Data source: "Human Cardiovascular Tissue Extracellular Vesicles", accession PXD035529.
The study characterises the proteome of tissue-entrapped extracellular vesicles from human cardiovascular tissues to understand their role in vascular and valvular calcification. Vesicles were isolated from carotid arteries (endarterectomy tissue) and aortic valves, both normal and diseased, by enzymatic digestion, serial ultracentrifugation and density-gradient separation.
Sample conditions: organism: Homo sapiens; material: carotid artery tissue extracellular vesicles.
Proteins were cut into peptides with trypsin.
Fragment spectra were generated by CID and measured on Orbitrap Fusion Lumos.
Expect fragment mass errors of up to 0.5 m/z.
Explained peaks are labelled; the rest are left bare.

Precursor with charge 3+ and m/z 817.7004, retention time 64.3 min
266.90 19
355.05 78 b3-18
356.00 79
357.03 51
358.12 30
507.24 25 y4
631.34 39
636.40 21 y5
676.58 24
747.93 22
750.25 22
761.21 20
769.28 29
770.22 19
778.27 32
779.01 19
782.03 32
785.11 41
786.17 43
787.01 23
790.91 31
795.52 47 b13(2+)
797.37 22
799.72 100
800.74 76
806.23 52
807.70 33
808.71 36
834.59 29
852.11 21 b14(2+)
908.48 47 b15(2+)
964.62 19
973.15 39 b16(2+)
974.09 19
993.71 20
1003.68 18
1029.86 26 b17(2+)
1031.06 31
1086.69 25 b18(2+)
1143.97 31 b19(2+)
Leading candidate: EENLSMHQM[Dioxidation]LDQTLLELNNM[Oxidation], less likely; or EENLSM[Dioxidation]HQMLDQTLLELNNM[Oxidation], less likely
The site of the modification is ambiguous.
Observed mass: 2450.079 Da